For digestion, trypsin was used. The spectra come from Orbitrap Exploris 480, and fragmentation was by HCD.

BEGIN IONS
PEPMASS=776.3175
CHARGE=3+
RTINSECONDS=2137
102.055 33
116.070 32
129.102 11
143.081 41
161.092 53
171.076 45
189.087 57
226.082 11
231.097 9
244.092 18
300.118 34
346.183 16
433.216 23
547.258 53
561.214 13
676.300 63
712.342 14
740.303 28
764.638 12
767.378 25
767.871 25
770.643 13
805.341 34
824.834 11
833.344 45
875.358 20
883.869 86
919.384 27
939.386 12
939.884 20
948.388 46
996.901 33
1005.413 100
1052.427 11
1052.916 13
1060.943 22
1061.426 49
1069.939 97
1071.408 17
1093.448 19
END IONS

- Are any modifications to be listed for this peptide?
  No.

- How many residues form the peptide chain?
  A total of 20 residues.

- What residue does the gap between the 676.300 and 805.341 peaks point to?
  Gap of 129.041 observed, consistent with residue mass 129.043 for glutamate (E).

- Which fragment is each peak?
  E immonium: 102.055
a2: 161.092
b2-H2O: 171.076
b2: 189.087
internal EN-H2O: 226.082
internal TE: 231.097
internal EN: 244.092
b3-H2O: 300.118
y3: 346.183
y4: 433.216
y5: 547.258
b5: 561.214
y6: 676.300
y13²⁺: 740.303
p-NH3³⁺: 770.643
y7: 805.341
y14-NH3²⁺: 824.834
y14²⁺: 833.344
y15-NH3²⁺: 875.358
y15²⁺: 883.869
y8: 919.384
y16-H2O²⁺: 939.386
y16-NH3²⁺: 939.884
y16²⁺: 948.388
y17-NH3²⁺: 996.901
y17²⁺: 1005.413
y18-NH3²⁺: 1061.426
y18²⁺: 1069.939
y10: 1093.448

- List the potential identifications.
  STENETWRDDSSNEENSGNR, 0.99